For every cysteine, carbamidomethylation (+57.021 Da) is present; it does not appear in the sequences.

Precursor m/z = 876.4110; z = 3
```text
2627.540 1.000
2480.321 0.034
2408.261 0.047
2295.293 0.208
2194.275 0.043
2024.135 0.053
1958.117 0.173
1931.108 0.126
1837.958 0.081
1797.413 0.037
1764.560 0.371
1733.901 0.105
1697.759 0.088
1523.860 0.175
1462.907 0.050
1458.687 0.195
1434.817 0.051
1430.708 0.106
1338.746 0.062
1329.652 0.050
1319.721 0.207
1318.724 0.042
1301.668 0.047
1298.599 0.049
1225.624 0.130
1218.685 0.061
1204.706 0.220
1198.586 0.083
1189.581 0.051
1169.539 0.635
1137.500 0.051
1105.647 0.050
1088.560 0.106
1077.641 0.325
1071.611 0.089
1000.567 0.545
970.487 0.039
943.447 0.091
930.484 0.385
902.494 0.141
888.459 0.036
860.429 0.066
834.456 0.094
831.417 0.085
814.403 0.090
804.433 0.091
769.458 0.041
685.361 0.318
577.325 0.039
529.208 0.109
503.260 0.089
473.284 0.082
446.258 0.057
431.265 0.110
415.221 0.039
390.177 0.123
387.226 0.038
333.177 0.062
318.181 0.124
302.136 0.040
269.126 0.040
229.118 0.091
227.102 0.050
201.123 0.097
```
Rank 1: YPDRWIVPGGGMEPEEEPDGAAVR
Reliability: 0.90
Close rivals: -
Modifications: none
Precursor mass error: -0.4 ppm
Matched intensity: 29%
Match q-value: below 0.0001
Taxon: Rattus norvegicus
Residues whose order the peaks leave open: Y1-I6, P8-G11, P14-E15, P18-D19, G20-R24
Labelled peaks:
269.126  int(PGGG)
473.284  y5
529.208  int(PGGGME)
685.361  y7
814.403  y8
831.417  b6
902.494  a7
930.484  b7
943.447  y9
1169.539  y11
1198.586  b11
1298.599  y12
1329.652  b12
1458.687  b13
1697.759  y17

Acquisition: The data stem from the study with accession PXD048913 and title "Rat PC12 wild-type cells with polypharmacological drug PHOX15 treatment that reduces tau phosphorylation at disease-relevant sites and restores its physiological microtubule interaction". The sample was prepared from Rattus norvegicus. Protease for the digest: trypsin. The instrument in this experiment was Q Exactive.